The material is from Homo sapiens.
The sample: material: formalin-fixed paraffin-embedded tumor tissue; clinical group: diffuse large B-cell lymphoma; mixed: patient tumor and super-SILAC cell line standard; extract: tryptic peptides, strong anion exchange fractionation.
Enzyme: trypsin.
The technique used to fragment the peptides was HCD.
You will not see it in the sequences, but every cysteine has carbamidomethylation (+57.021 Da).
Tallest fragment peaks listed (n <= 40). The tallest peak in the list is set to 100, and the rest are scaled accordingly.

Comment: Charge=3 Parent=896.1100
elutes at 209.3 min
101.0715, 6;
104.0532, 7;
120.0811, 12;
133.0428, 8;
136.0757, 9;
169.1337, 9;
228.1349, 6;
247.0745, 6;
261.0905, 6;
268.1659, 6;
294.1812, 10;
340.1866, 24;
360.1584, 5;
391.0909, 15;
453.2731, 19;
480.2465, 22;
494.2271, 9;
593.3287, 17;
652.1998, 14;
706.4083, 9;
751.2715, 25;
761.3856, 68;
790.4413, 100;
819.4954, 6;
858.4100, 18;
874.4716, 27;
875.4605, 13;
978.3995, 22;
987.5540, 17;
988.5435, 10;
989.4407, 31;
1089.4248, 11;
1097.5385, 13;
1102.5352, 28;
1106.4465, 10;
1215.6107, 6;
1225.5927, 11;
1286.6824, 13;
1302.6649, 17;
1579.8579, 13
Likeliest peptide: DDCFNVNIQPPVGELLLPVAMSEK with an M+1 precursor, 60%; alternatively DDCFNVNIQ[Deamidated]PPVGELLLPVAMSEK, 30%
Protein: AP-3 complex subunit beta-1 (AP3B1, O00203)
Location: 968-991
Taxon: Homo sapiens
Annotation under the best match:
101.0715, 6 [imm(Q)];
104.0532, 7 [imm(M)];
120.0811, 12 [imm(F)];
133.0428, 8 [imm(C(cam))];
136.0757, 9 [unknown];
169.1337, 9 [unknown];
228.1349, 6 [int(NI)];
247.0745, 6 [unknown];
261.0905, 6 [unknown];
268.1659, 6 [int(PVA)];
294.1812, 10 [int(PPV)];
340.1866, 24 [unknown];
360.1584, 5 [unknown];
391.0909, 15 [b3];
453.2731, 19 [unknown];
480.2465, 22 [int(PPVGE)];
494.2271, 9 [y4];
593.3287, 17 [int(PPVGEL)];
652.1998, 14 [b5];
706.4083, 9 [unknown];
751.2715, 25 [b6];
761.3856, 68 [y7];
790.4413, 100 [y15 2+];
819.4954, 6 [unknown];
858.4100, 18 [unknown];
874.4716, 27 [y8];
875.4605, 13 [unknown];
978.3995, 22 [b8];
987.5540, 17 [y9];
988.5435, 10 [unknown];
989.4407, 31 [unknown];
1089.4248, 11 [b9-NH3];
1097.5385, 13 [unknown];
1102.5352, 28 [unknown];
1106.4465, 10 [b9];
1215.6107, 6 [unknown];
1225.5927, 11 [unknown];
1286.6824, 13 [unknown];
1302.6649, 17 [unknown];
1579.8579, 13 [y15]